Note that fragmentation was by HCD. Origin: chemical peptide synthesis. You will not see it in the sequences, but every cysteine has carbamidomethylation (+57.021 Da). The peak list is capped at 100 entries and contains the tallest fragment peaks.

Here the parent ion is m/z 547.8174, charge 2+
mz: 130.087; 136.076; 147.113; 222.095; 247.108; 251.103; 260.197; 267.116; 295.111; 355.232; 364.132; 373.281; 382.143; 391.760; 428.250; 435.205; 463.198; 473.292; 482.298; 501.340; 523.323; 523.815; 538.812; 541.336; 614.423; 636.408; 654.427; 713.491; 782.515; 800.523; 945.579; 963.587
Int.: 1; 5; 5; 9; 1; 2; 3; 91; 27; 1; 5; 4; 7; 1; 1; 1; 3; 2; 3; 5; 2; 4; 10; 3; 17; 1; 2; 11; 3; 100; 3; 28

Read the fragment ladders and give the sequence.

In neutral form, the 2+ precursor at m/z 547.8174 has a mass of 1093.620 Da.

Reading from the C-terminal end, the y series starts at water plus a proton (19.018):
y1 147.113: +128.095 = K
y2 260.197: +113.084 = L/I
y3 373.281: +113.084 = L/I
y4 501.340: +128.059 = Q
y5 614.423: +113.083 = L/I
y6 713.491: +99.068 = V
y7 800.523: +87.032 = S
y8 963.587: +163.064 = Y
Last y -> MH+ (whole peptide): 131.04 = M

b ions, from the N-terminus, starting at a proton (1.007):
b2 295.111: +294.104 = maybe F + M(+15.99), or M + Y; order not shown
b3 382.143: +87.032 = S

The spectrum is assigned to MYSVLQLLK, calculated mass 1093.621 Da. These steps cannot tell L from I.

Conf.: 99%
Assignments:
130.09: y1-17
136.08: imm. Y
147.11: y1
251.10: internal-YS
260.20: y2
267.12: a2
295.11: b2
355.23: internal-LQL
364.13: b3-18
373.28: y3
382.14: b3
391.76: y7-18^2
428.25: internal-SVLQ
463.20: b4-18
473.29: y8-18^2
482.30: y8^2
501.34: y4
538.81: precursor-18^2
614.42: y5
713.49: y6
782.52: y7-18
800.52: y7
945.58: y8-18
963.59: y8